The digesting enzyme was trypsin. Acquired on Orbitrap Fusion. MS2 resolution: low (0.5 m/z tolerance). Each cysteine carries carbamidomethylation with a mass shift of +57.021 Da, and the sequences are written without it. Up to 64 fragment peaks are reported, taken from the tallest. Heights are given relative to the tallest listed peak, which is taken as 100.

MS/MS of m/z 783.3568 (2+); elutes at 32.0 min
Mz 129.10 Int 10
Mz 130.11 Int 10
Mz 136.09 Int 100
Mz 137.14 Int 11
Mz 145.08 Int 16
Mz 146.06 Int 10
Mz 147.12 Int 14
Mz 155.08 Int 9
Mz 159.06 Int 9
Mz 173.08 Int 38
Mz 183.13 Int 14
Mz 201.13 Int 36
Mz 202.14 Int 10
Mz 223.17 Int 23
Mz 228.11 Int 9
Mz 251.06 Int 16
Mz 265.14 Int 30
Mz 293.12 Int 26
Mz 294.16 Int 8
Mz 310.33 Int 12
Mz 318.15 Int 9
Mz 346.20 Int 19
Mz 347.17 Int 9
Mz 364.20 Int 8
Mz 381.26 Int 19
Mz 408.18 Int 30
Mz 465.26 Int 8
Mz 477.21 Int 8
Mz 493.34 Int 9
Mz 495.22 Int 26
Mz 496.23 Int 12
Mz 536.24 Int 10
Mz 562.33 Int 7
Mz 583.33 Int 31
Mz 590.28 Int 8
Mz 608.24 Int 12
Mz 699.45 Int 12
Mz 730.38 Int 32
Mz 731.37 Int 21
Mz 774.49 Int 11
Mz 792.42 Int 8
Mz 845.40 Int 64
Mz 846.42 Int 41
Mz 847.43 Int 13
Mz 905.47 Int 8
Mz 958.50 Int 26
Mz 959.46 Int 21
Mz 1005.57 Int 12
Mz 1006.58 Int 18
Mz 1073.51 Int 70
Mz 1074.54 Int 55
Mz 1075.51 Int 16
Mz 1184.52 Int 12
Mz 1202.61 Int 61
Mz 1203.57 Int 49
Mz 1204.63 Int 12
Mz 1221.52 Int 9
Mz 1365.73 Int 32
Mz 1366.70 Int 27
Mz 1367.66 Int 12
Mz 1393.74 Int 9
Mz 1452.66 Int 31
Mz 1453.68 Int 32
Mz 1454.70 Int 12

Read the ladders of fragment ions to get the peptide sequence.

The neutral mass is 1564.699 Da for the 2+ precursor at m/z 783.3568.

The y-ion series, read from the C-terminus, with a start of 19.018 (water plus a proton):
y1 147.12: +128.10 = K/Q
y2 310.33: +163.21 = Y
y3 381.26: +70.93 = A
y4 496.23: +114.97 = D
y5 583.33: +87.10 = S
y6 730.38: +147.05 = F
y7 845.40: +115.02 = D
y8 958.50: +113.10 = L/I
y9 1073.51: +115.01 = D
y10 1202.61: +129.10 = E
y11 1365.73: +163.12 = Y
y12 1452.66: +86.93 = S
Taking the last y ion from MH+ leaves 113.05 = L/I

Reading from the N-terminal end, the b series starts at a proton (1.007):
b2 201.13: +200.12 = a gap that could be A + E, or L/I + S, or T + V
b4 493.34: +292.21 = a gap that could be E + Y
b5 608.24: +114.90 = D

For the matched peptide, ISYEDIDFSDAYK, the calculated mass is 1564.693 Da. The ladders do not distinguish L from I or K from Q.

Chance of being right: 99%
Assignments: y1 147.12 | y2 310.33 | y3 381.26 | y4 496.23 | y5 583.33 | y6 730.38 | y7 845.40 | y8 958.50 | y9 1073.51 | y10 1202.61 | y11 1365.73 | y12 1452.66 | b2 201.13 | b4 493.34 | b5 608.24 | y1-H2O 129.10 | y2-NH3 293.12 | y10-H2O 1184.52 | b2-H2O 183.13 | b3-H2O 346.20 | b5-H2O 590.28 | a2 173.08 | a4 465.26 | p-H2O++ 774.49 | imm(Y) 136.09 | y7 iso1 846.42 | y9 iso1 1074.54 | y10 iso1 1203.57 | y11 iso1 1366.70 | y12 iso1 1453.68